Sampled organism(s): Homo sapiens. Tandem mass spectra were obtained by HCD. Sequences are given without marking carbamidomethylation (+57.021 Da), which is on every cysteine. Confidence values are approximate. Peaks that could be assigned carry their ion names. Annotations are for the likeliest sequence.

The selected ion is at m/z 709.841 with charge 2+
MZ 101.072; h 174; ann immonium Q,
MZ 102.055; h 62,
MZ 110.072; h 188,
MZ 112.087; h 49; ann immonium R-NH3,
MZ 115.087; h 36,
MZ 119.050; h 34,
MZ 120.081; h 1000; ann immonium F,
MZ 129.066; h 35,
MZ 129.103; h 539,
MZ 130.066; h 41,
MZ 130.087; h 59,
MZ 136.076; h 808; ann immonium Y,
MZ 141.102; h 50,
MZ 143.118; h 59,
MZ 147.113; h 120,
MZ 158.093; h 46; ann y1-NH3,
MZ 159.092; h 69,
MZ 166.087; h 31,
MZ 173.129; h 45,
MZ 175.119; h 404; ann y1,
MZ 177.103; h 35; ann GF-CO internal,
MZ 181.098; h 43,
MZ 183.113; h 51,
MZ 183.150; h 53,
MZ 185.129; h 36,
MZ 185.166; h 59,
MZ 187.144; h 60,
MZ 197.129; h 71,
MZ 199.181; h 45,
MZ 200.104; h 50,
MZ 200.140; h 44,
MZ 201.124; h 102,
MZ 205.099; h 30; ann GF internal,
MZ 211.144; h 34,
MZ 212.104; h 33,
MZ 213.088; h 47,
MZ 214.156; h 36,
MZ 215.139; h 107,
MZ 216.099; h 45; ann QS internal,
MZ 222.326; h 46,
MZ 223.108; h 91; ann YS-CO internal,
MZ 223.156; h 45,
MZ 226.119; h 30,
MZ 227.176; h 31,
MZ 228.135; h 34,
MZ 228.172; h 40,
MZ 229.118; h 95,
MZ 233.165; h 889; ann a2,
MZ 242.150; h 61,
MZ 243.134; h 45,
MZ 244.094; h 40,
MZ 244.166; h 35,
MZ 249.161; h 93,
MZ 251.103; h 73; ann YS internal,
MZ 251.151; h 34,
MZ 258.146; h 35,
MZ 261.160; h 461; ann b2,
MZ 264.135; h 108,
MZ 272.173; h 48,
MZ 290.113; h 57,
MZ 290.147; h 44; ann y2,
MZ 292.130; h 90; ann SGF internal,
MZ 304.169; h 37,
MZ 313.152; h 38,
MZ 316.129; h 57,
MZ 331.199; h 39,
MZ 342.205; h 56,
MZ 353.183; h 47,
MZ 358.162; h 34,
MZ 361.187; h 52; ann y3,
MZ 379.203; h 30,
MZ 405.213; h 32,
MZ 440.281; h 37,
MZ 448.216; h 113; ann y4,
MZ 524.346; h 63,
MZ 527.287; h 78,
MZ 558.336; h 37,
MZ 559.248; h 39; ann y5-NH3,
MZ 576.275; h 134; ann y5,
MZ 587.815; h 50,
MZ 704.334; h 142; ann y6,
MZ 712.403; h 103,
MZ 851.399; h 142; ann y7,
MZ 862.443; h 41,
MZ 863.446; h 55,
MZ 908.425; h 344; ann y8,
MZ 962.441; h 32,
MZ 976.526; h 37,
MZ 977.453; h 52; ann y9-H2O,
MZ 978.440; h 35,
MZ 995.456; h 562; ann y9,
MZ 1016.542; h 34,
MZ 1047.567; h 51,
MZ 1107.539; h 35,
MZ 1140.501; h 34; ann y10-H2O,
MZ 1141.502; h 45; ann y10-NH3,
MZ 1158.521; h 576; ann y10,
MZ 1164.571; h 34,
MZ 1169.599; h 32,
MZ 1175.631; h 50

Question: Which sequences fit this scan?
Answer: FLYSGFQQSADR
Probability: 0.99

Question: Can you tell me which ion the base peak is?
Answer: The peak at m/z 120.081 is immonium F: the immonium ion of phenylalanine.

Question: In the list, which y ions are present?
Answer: y1, y2, y3, y4, y5, y6, y7, y8, y9 and y10.

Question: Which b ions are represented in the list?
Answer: b2.